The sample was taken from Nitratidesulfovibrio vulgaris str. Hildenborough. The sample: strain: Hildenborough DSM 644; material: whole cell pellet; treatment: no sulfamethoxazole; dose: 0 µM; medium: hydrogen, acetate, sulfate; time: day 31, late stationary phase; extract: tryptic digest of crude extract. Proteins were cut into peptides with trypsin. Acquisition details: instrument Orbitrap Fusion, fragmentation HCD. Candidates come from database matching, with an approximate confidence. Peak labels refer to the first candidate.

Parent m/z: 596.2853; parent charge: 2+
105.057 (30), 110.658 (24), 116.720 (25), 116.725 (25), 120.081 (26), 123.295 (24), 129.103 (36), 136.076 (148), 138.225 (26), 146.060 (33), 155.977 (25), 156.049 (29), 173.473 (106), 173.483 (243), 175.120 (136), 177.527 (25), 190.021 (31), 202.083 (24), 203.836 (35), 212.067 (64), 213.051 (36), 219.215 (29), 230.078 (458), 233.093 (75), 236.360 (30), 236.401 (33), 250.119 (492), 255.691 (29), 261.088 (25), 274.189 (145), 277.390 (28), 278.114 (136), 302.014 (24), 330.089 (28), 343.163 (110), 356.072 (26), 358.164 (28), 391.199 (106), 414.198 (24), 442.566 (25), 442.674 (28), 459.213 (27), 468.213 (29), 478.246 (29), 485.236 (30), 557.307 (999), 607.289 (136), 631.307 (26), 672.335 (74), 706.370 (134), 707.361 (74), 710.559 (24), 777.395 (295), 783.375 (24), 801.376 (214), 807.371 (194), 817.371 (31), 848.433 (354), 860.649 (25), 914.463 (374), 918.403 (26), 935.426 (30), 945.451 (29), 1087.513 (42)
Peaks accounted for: 175.120 y1 +R, 557.307 y5, 672.335 y6 +D, 801.376 y7 +E, 914.463 y8 +L, 278.114 b2 +NY, 391.199 b3 +L, 261.088 b2-NH3, 250.119 a2, 358.164 internal LED, 136.076 immonium Y
Top candidate: NYLEDPGIDR (prob. 99%)
Mods: none
Formula: C51H78N14O19
Error: -0.6 ppm
Share of listed intensity explained: 44%
Neutral mass: 1190.556 Da
Residues the ladder does not order: N1-Y2, P6-D9